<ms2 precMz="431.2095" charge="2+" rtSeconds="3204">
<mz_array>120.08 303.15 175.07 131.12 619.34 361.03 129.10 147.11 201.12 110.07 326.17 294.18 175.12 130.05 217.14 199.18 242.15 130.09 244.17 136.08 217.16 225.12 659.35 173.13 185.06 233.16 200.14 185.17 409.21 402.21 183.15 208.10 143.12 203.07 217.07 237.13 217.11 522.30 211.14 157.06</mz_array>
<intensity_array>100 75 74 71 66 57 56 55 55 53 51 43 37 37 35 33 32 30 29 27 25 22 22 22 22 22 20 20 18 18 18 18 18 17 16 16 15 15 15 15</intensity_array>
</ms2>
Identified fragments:
Imm-H 110.07
Imm-F 120.08
a2 175.07
b2-H2O 185.06
b2 203.07
y2 303.15
y3 402.21
y6 659.35
Peptide matches:
  DSGSIVHF | low

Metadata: The study's record names Homo sapiens and Mus musculus. Proteins were proteolysed with trypsin. Fragmentation mode: HCD.